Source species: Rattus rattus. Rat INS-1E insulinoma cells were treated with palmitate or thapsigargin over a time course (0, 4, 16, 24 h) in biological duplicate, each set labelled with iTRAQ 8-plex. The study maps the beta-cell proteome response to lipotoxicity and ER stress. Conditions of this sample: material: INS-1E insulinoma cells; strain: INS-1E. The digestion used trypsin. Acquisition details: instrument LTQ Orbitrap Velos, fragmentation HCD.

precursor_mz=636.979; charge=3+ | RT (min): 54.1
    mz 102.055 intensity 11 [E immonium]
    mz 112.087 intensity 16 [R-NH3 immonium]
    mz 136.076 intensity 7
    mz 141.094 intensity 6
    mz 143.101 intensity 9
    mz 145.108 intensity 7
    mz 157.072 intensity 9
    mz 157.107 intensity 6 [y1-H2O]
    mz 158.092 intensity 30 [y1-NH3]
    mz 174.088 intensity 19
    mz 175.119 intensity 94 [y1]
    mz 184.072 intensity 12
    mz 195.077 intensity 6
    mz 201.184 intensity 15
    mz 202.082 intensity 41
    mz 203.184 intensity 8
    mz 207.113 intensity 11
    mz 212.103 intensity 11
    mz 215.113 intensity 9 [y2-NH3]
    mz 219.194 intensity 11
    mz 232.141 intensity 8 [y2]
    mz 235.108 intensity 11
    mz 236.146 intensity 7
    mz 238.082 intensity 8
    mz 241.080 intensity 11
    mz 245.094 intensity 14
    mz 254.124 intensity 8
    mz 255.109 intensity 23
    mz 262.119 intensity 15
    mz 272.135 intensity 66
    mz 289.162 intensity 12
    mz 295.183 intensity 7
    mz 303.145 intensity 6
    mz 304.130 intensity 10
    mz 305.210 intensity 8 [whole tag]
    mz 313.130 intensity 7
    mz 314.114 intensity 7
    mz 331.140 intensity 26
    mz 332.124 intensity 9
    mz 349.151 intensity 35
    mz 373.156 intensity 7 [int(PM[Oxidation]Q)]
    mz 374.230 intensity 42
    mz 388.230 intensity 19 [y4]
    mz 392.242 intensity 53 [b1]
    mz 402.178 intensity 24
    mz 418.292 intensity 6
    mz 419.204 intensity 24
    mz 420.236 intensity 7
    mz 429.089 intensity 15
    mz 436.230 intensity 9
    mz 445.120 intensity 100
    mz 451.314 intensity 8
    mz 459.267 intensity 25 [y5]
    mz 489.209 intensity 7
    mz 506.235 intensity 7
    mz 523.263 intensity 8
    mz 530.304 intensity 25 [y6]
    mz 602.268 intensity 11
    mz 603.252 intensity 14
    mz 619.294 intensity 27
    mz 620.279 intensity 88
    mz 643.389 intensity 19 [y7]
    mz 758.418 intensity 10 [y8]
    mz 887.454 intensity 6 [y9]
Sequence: [iTRAQ8plex]-SPM[Oxidation]QEEEDLAAGVGR
Est. probability: 0.99
Modified residues: an iTRAQ 8-plex tag on the N-terminus and oxidation on M3 | Molecular formula: C71[13C]7H129N22[15N]O30S | Share of listed intensity explained: 29% | Backbone bonds with an ion: 9 of 14 | Order not shown by the fragments: P2-E6, G12-V13